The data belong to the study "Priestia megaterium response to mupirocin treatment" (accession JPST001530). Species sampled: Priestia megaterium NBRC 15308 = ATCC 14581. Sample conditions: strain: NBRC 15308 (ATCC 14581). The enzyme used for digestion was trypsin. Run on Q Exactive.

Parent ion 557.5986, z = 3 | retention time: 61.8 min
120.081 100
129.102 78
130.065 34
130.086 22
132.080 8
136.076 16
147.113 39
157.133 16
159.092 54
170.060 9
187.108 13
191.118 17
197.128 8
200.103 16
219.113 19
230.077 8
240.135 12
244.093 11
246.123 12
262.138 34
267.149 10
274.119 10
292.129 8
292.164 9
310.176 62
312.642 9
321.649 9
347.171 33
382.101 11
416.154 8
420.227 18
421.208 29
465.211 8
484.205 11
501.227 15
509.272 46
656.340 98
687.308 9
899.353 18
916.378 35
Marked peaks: y1 +K at 147.113, y2 +Y at 310.176, y4 +AQ at 509.272, y5 +F at 656.340, b4 at 501.227, b5 +W at 687.308, b7 +ND at 916.378, y1-18 at 129.102, y1-17 at 130.086, y2-18 at 292.164, y3-18 at 420.227, y3-17 at 421.208, b2-18 at 240.135, b4-17 at 484.205, b7-17 at 899.353, internal-FA-28 at 191.118, internal-AQ at 200.103, internal-FA at 219.113, internal-ND at 230.077, internal-EN at 244.093, internal-QY at 292.129, internal-FAQ at 347.171, internal-WND at 416.154, F immonium at 120.081, Y immonium at 136.076, W immonium at 159.092
Ranked matches:
1) KENEWNDVFAQYK - very high, 99%
PTMs: none; Monoisotopic mass: 1669.7736 Da; Precursor error: +0.2 ppm; Bond coverage: 7 of 12; From protein: Transketolase (tkt, A0A0B6ALW7); Neutral mass: 1669.774 Da; Order not fixed by the main ion series: K1-E4, N6-D7, A10-Q11